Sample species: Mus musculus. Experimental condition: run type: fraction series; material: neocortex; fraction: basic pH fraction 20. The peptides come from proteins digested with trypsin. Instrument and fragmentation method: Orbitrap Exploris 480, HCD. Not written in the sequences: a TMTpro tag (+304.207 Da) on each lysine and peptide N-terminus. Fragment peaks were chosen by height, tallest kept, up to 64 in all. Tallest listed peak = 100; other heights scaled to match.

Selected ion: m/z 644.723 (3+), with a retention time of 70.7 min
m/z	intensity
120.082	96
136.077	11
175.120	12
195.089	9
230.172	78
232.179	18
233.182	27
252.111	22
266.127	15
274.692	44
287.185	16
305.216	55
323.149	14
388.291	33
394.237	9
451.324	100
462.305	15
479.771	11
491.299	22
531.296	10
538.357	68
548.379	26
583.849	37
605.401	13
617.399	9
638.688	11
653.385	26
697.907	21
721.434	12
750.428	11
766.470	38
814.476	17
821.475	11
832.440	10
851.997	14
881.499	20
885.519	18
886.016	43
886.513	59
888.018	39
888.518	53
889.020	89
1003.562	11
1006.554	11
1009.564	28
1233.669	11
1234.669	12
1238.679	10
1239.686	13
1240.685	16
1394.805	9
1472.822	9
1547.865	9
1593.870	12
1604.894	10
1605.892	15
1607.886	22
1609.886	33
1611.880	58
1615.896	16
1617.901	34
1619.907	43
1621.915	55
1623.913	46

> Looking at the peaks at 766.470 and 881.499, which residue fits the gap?
A residue mass of 115.027, that of aspartate (D), matches the observed gap of 115.029.

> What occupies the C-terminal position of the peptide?
That is lysine (K).

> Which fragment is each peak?
y1 at 451.32 | y2 at 538.36 | y3 at 653.39 | y4 at 766.47 | y5 at 881.50 | y6 at 1009.56 | y7++ at 721.43 | b1 at 491.30 | b2++ at 462.31 | b4++ at 583.85 | b6 at 1394.81 | b6++ at 697.91 | cleaved tag at 305.22

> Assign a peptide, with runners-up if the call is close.
WKQDLDSK
Reliability: 0.99

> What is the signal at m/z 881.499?
m/z 881.499 represents y5, namely the last 5 residues (DLDSK), charge 1+.